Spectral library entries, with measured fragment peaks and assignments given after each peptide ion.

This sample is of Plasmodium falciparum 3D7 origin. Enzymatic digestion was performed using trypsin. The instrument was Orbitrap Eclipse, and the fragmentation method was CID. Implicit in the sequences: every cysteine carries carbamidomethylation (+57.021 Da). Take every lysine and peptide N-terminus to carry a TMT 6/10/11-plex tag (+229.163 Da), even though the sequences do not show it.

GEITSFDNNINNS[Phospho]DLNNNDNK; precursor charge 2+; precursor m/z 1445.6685
490.319 27 y2
529.319 6 b3
630.366 8 b4
717.399 6 b5
833.432 7 y5
864.468 8 b6
947.475 10 y6
979.494 79 b7
1043.537 10 y7-NH3
1060.560 43 y7
1093.538 10 b8
1175.587 13 y8
1207.581 12 b9
1244.609 10 y9-H3PO4
1320.665 24 b10
1342.607 6
1348.174 14
1358.651 13 y10-H3PO4
1366.167 6
1370.657 10
1371.151 21
1373.664 5
1374.671 8
1379.169 21
1379.663 100
1382.175 6
1401.625 7
1405.629 6
1405.877 13
1406.168 20
1413.650 8
1419.644 8
1421.612 7
1425.869 11
1426.119 8
1428.653 20
1434.710 6 b11
1455.674 6
1456.667 6
1472.696 10 y11-H3PO4
1473.697 12 y11-H3PO4 M+1
1548.751 10 b12
1549.754 15 b12 M+1
1571.675 6
1586.781 5
1617.774 9 b13-H3PO4
1618.776 14 b13-H3PO4 M+1
1715.782 8
1732.800 14 b14-H3PO4
1733.802 29 b14-H3PO4 M+1
1796.844 14
1797.839 18
1798.818 6
1813.862 18 y14-H3PO4
1814.866 33 y14-H3PO4 M+1
1830.781 8 b14
1831.785 17 b14 M+1
1846.887 6
1894.826 6 y14-NH3
1895.823 8 y14-NH3 M+1
1911.848 15 y14
1912.849 27 y14 M+1
1929.895 6
1960.933 5
Conf.: 0.99